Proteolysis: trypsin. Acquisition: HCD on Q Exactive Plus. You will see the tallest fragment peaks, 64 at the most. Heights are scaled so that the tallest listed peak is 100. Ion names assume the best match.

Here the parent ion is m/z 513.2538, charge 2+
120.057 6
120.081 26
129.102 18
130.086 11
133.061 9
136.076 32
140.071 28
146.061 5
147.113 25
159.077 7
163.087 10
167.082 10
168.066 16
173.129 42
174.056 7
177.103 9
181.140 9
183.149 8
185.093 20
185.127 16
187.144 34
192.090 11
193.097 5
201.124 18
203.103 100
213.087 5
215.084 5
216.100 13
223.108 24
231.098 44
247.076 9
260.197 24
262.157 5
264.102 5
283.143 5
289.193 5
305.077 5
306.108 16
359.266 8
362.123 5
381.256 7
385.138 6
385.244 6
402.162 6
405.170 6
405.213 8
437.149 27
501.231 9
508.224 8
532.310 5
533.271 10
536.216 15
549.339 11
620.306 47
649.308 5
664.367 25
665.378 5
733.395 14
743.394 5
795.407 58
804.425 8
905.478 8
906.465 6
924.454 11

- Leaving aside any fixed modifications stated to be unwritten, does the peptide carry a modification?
  Affirmative: oxidation to kynurenine on W5.

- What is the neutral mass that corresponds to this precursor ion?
  The m/z less the proton mass (1.00728), all multiplied by 2, is 1024.493 Da.

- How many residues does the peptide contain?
  The peptide has 8 residues.

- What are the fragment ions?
  129.102 y_1-H2O, 130.086 y_1-NH3, 147.113 y_1, 203.103 a_2, 213.087 b_2-H2O, 231.098 b_2, 260.197 y_2, 359.266 y_3, 437.149 internal MDW[Trp->Kynurenin], 532.310 y_4-NH3, 536.216 internal MDW[Trp->Kynurenin]V, 549.339 y_4, 664.367 y_5, 795.407 y_6, 924.454 y_7

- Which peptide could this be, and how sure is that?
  {"TEMDW[Trp->Kynurenin]VLK": "90%"}

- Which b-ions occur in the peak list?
  b2.

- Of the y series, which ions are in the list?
  y1, y2, y3, y4, y5, y6 and y7.

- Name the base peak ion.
  The peak at m/z 203.103 belongs to a_2, i.e. the first 2 residues (TE), charge 1+, minus CO.

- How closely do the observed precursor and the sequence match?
  The m/z calculates to 513.2522, so the error is +3.0 ppm.